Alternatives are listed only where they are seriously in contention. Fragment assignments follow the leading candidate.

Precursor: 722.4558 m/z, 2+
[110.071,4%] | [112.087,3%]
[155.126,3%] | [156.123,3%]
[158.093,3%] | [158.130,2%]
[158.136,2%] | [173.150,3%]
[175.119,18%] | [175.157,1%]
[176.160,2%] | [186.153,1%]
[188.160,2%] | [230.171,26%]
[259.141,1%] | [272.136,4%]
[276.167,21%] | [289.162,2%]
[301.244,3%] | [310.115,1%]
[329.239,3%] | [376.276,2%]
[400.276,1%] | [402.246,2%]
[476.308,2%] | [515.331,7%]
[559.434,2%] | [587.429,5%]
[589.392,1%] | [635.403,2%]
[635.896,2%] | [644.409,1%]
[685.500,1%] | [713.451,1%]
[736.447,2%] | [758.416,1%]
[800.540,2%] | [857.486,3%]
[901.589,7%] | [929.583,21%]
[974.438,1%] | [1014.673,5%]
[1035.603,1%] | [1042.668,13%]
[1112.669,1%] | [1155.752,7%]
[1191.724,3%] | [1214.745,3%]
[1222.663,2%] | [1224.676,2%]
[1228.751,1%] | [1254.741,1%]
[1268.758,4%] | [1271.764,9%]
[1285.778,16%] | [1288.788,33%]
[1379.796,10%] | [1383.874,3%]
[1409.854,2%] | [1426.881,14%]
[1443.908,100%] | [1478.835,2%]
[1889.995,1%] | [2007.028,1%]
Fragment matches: {"precursor": 1443.908, "cleaved tag": 230.171, "b4": 929.583, "y1": 175.119, "b5": 1042.668, "b6": 1155.752, "a4": 901.589, "y4": 515.331, "a5": 1014.673, "b1": 587.429, "y2-NH3": 272.136, "y7": 857.486, "imm R-NH3": 112.087, "y1-NH3": 158.093, "b7 2+": 635.403, "y2": 289.162, "b3": 800.540, "a1": 559.434, "y3": 402.246, "y6": 758.416, "precursor-H2O 2+": 713.451}
Putative peptide: [+229.1629]-K[+229.1629]VNEILNR - confident
Mods: a TMT 6/10/11-plex tag on the N-terminus and a TMT 6/10/11-plex tag on K1 | Chemical formula: C58[13C]8H116N16[15N]2O17 | Intensity explained: 57% | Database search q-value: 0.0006 | From protein: Coiled-coil domain-containing protein 25 (CCDC25, Q86WR0) | Position in protein: 125-132 | Neutral mass: 1442.897 Da | Order taken from the database: none

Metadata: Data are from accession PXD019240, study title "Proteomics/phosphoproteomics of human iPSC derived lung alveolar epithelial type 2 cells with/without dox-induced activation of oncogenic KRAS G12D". Derived from Homo sapiens. Conditions of this sample: strain: iPSC line with NKX2-1 GFP and SFTPC tdTomato reporters; material: iPSC-derived alveolar epithelial type 2 cells; genotype: doxycycline-inducible KRAS G12D in AAVS1; extract: whole proteome; tmt mix: doxycycline vs vehicle. Peptides were generated by digestion with trypsin. Acquired on Q Exactive HF-X. The software merged each recognised isotope cluster into one peak at charge 1.